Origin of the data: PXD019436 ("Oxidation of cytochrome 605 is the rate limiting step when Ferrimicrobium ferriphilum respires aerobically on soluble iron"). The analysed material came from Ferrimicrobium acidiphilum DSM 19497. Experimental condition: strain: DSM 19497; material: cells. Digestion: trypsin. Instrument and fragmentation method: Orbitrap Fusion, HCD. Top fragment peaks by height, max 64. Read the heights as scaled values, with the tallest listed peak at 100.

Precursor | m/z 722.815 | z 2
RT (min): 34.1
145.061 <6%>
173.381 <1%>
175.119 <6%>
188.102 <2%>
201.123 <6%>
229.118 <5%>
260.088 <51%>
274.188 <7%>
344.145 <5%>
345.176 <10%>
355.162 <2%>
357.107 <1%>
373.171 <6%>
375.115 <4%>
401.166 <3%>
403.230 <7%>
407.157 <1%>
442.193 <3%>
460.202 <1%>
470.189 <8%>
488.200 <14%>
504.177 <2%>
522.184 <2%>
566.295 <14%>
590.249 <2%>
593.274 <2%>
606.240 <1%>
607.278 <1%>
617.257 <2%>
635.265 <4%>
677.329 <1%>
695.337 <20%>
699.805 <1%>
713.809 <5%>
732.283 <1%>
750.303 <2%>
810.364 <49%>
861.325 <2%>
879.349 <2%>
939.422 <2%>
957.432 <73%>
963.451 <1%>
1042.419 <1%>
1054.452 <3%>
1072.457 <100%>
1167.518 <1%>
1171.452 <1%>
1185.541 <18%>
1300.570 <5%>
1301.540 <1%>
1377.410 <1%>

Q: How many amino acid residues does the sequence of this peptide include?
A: Residues: 12.

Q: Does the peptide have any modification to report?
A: No reportable modification.

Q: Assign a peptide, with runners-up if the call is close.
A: {"SGDLDFDEYEVR": 0.99}

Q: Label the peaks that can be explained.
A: 1072.457 y8, 957.432 y7, 260.088 b3, 810.364 y6, 695.337 y5, 1185.541 y9, 566.295 y4, 488.200 b5, 345.176 a4, 470.189 b5-H2O, 274.188 y2, 403.230 y3, 175.119 y1, 145.061 b2, 373.171 b4, 201.123 internal-DL-CO, 713.809 parent-H2O++, 1300.570 y10, 344.145 internal-DLD, 229.118 internal-DL, 635.265 b6, 1054.452 y8-H2O, 401.166 internal-GDLD, 593.274 y9++, 355.162 b4-H2O, 617.257 b6-H2O, 939.422 y7-H2O, 861.325 b8-H2O, 732.283 b7-H2O, 1171.452 b10, 677.329 y5-H2O, 460.202 a5

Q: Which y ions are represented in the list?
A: y1, y2, y3, y4, y5, y6, y7, y8, y9 and y10.

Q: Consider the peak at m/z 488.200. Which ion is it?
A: m/z 488.200 is identified as b5, representing the first 5 residues (SGDLD), charge 1+.

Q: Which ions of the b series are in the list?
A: b2, b3, b4, b5, b6 and b10.